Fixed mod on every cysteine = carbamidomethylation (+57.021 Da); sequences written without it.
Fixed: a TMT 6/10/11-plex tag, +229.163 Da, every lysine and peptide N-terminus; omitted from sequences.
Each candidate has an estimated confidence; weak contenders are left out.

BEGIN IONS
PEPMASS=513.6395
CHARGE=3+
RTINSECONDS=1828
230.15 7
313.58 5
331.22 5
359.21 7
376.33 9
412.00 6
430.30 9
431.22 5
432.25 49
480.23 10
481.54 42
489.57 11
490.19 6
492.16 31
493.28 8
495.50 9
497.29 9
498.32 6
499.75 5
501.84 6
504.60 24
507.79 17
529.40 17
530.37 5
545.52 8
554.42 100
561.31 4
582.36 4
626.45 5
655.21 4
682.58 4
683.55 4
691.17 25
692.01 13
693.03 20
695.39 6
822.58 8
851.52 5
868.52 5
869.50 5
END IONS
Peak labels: [(376.33, "y1"), (412.00, "y5 2+"), (432.25, "b2"), (489.57, "y2"), (490.19, "y6 2+"), (507.79, "prec-H2O 3+"), (545.52, "y7-H2O 2+"), (554.42, "y7 2+"), (561.31, "b3"), (582.36, "b8 2+"), (626.45, "y3"), (822.58, "y5")]
Possible sequences:
1) SDERPVHIK: high
Mods: only the fixed ones; Formula: C62[13C]8H117N17[15N]2O19; Monoisotopic mass: 1537.8982 Da; Explained intensity: 43%; Protein: E3 ubiquitin-protein ligase TRIM33 (TRIM33, Q9UPN9); Protein's organism: Homo sapiens; Neutral mass: 1537.897 Da

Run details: Sample: Homo sapiens. Recorded for this sample: fraction: 18. Enzyme: trypsin. Instrument and fragmentation method: Orbitrap Fusion Lumos, CID. MS2 resolution: low (0.5 m/z tolerance).